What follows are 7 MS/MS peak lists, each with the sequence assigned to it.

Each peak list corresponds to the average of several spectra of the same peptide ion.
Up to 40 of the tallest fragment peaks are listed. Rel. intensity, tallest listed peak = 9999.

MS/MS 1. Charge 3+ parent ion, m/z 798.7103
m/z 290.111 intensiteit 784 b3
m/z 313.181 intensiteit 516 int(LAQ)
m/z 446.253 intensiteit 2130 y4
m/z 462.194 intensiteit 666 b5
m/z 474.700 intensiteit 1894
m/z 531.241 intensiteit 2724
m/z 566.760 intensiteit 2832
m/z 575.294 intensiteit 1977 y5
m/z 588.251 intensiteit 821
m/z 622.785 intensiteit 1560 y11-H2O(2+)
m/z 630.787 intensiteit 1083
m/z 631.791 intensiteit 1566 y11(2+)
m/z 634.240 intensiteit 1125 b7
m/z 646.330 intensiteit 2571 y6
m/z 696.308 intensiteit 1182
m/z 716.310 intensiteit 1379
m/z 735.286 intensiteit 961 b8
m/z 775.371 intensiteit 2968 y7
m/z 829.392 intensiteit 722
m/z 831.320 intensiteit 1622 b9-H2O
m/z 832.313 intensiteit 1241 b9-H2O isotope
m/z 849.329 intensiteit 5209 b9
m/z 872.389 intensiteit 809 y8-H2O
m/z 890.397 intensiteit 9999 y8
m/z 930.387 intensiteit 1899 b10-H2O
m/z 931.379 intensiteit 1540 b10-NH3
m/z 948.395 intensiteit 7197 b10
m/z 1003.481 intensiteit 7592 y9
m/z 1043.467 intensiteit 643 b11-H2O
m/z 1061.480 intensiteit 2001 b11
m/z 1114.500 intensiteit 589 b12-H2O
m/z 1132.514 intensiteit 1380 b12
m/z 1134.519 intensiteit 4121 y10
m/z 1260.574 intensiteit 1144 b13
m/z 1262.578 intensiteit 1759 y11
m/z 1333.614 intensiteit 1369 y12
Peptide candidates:
1. TMGATGDTNVLAQMIDEAEGLEK, probability 0.99
PTMs: none; Residues the ladder does not order: T1-G3, A4-T5, G6-D7, G20-K23

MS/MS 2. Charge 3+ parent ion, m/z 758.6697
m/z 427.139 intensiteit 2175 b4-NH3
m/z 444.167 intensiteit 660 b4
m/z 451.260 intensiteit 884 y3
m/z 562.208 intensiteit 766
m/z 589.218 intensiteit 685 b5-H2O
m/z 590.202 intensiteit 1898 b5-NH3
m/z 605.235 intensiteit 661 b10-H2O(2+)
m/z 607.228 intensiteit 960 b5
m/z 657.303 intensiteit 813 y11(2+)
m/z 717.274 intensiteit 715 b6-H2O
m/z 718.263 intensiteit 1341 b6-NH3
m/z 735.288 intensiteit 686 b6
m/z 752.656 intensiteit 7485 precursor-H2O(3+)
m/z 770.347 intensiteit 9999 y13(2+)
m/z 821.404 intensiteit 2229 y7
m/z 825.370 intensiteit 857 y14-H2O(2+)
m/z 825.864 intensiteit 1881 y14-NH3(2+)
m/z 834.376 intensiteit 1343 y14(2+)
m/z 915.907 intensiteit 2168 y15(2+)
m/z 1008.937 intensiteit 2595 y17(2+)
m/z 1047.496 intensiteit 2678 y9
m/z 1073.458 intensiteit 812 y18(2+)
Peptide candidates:
1. QEGEYQPEEHPEPGTDYIR, probability 0.99
PTMs: none; Residues the ladder does not order: G3-E4, P7-E8, E9-H10, P11-E12, P13-D16, Y17-R19

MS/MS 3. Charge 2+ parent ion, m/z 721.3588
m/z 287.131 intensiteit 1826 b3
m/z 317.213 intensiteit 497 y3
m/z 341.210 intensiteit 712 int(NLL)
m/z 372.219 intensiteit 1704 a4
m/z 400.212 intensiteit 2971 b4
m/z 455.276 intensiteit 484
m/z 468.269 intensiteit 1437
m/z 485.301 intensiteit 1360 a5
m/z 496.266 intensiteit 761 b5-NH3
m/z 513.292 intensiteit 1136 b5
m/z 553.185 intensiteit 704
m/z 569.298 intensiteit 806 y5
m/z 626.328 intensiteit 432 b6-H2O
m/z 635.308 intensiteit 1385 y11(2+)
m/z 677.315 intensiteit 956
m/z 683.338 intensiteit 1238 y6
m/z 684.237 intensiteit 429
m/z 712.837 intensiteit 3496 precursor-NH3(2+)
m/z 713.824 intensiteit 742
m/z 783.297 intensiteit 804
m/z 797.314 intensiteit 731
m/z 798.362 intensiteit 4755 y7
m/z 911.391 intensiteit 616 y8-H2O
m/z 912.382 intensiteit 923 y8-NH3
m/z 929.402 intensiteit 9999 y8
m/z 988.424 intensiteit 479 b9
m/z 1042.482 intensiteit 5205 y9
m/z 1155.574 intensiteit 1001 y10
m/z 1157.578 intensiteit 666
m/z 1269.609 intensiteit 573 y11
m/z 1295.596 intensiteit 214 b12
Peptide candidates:
1. TANLLMDNDHAVK, probability 0.99
PTMs: none; Residues the ladder does not order: T1-A2, A11-V12

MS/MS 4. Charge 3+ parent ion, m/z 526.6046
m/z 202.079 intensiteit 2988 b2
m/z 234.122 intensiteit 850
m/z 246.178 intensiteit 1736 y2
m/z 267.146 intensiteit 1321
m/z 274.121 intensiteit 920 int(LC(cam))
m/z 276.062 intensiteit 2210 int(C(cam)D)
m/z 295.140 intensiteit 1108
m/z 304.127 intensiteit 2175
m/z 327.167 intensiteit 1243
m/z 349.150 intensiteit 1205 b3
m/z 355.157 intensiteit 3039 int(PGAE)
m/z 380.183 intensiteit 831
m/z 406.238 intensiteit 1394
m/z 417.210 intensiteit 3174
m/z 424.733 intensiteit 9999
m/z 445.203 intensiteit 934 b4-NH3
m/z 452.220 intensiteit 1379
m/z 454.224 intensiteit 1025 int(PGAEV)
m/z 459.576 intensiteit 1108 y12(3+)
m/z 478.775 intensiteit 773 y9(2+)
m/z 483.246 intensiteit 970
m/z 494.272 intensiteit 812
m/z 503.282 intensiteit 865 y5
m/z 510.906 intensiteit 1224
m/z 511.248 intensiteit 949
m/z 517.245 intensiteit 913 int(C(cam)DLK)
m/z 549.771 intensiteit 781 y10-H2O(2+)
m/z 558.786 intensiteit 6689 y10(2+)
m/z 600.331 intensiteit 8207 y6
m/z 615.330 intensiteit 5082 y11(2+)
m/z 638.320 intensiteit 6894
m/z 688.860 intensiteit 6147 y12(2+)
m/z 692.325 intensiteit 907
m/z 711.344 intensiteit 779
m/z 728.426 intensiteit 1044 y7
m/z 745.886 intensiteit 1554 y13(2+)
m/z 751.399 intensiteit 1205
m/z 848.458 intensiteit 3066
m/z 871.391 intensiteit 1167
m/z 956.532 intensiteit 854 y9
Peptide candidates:
1. SNFLC(cam)DLKPGAEVK, probability 0.99
PTMs: carbamidomethylation on C5; Residues the ladder does not order: D6-L7, G10-E12, V13-K14

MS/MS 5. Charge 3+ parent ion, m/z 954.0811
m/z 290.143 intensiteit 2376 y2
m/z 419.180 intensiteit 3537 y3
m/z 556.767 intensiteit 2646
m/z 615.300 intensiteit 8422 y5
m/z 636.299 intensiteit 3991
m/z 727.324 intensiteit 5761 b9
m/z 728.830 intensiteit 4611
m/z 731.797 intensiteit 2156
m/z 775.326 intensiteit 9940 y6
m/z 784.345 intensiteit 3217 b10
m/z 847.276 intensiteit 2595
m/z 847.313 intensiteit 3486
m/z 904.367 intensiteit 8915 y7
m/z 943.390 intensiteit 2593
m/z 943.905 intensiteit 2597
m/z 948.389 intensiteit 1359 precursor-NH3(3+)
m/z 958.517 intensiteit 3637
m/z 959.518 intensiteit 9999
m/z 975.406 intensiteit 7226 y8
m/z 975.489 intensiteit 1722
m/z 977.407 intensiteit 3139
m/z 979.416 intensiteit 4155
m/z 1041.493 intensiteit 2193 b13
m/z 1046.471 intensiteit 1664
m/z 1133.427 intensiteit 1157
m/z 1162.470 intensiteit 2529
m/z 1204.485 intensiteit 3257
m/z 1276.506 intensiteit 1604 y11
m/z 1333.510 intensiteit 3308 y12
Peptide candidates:
1. SAPAQSGGAGAVSGATEGAGDDAAEC(cam)PVEDR, probability 0.90
PTMs: carbamidomethylation on C26; Residues the ladder does not order: S1-A9, A11-S13, G14-A19, D21-A23, P27-V28, D30-R31

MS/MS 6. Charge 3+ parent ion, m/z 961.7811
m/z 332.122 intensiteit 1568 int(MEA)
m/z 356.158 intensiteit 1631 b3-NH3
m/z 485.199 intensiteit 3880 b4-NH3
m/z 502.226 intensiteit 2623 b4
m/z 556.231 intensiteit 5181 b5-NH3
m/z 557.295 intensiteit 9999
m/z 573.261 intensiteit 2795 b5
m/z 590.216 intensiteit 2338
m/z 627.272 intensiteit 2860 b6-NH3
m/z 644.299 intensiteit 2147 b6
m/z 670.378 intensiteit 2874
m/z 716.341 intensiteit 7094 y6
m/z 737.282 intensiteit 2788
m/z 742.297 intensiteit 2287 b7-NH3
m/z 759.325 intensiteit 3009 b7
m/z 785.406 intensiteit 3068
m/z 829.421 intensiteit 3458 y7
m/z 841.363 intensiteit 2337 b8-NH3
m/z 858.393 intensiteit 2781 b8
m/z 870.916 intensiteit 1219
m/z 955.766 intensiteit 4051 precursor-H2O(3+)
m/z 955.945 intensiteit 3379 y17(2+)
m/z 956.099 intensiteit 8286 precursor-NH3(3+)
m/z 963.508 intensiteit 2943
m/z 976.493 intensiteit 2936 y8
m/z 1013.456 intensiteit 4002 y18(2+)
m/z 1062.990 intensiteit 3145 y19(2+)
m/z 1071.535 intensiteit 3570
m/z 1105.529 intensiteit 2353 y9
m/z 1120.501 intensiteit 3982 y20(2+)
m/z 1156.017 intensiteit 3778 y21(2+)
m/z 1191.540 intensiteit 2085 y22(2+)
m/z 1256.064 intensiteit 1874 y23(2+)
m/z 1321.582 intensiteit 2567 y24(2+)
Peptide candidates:
1. QLMEAADVDGNGSIDYVEFITATMHR, probability 0.90
PTMs: none; Protein's organism: Zea mays; Residues the ladder does not order: Q1-L2, G10-V17, T21-R26

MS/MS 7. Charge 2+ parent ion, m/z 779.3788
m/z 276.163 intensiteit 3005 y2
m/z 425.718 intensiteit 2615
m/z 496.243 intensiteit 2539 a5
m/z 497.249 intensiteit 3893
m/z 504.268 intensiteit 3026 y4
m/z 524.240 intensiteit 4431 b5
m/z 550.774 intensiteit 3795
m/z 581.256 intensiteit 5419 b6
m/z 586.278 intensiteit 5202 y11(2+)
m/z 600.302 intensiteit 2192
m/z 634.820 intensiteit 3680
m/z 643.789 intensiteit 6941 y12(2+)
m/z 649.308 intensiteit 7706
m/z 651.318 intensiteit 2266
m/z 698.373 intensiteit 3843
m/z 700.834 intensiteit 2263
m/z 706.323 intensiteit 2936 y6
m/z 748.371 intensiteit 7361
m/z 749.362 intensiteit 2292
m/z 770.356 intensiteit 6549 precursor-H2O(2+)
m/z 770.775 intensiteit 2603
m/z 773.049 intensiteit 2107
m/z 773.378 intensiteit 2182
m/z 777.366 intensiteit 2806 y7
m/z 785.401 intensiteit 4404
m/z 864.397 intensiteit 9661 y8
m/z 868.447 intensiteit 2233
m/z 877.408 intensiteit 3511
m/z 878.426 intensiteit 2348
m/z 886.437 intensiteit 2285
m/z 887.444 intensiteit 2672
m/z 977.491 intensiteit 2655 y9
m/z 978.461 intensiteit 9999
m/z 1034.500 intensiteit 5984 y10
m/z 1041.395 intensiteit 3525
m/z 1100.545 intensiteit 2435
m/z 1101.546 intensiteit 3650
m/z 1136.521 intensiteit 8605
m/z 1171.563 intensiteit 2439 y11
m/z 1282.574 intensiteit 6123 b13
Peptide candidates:
1. SALDHGISASDLDTR, probability 0.99
PTMs: none; Residues the ladder does not order: S1-L3, S10-D11, L12-D13, T14-R15

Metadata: This sample is of Zea mays origin. Peptides were fragmented with CID.